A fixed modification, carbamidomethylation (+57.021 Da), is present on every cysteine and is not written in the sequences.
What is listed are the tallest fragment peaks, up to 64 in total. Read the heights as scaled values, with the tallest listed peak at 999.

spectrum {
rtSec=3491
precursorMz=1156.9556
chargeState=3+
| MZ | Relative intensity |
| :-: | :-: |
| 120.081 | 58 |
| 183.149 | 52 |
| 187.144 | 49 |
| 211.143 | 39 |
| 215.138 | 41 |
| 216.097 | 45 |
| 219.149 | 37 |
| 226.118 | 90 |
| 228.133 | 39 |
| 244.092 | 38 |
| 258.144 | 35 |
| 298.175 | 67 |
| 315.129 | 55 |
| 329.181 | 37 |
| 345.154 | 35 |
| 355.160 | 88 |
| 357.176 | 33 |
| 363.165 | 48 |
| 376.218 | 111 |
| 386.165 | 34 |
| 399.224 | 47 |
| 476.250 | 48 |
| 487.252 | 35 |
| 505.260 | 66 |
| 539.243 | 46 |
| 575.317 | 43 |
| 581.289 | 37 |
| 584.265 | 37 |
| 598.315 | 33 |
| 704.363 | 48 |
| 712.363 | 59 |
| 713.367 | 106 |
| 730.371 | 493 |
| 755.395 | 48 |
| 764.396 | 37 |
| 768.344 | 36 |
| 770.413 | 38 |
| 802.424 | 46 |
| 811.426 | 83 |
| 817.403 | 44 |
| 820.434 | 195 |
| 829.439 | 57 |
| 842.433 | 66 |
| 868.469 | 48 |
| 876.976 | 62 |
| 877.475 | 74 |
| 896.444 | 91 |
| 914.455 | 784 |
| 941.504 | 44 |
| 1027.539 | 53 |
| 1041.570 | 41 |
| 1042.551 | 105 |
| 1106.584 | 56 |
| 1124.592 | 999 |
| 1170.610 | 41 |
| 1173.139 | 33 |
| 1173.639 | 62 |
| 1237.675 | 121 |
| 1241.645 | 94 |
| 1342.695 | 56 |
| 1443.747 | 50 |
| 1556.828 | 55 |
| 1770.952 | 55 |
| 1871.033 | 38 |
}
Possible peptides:
1) LNEAAVTVSREATTLTIVFSQLPLPSPQETQK, probability 99%
PTMs: none
Chemical formula: C153H254N40O51
Calculated monoisotopic mass: 3467.8512 Da
Mass error: -1.8 ppm
Share of listed intensity explained: 87%
Precursor neutral mass: 3467.845 Da
Stretches of unproven order: L1-N2, A4-V6, T7-R10, V18-Q21, P27-Q28, T30-K32
Peak identities:
  376.218 y_3
  505.260 y_4
  730.371 y_6
  817.403 y_7
  914.455 y_8
  1027.539 y_9
  1124.592 y_10
  1237.675 y_11
  228.133 b_2
  357.176 b_3
  598.315 b_6
  1041.570 b_10
  1170.610 b_11
  1241.645 b_12
  1342.695 b_13
  1443.747 b_14
  1556.828 b_15
  829.439 b_16(2+)
  1770.952 b_17
  1173.139 b_22(2+)
  258.144 y_2-NH3
  487.252 y_4-H2O
  712.363 y_6-H2O
  896.444 y_8-H2O
  1106.584 y_10-H2O
  581.289 b_6-NH3
  713.367 b_14-H2O(2+)
  820.434 b_16-H2O(2+)
  876.976 b_17-H2O(2+)
  877.475 b_17-NH3(2+)
  329.181 a_3
  183.149 internal-LP-CO
  187.144 internal-TL-CO
  211.143 internal-LP
  215.138 internal-TL
  216.097 internal-SQ
  226.118 internal-PQ
  244.092 internal-NE
  298.175 internal-LPS
  315.129 internal-NEA
  345.154 internal-FSQ-H2O
  355.160 internal-PQE
  363.165 internal-FSQ
  386.165 internal-NEAA
  476.250 internal-FSQL
  539.243 internal-PSPQE
  584.265 internal-PQETQ
  120.081 F immonium
  1173.639 b_22(2+) isotope

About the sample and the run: Source species: Homo sapiens. Enzymatic digestion was performed using trypsin. The peptide ions were fragmented by HCD.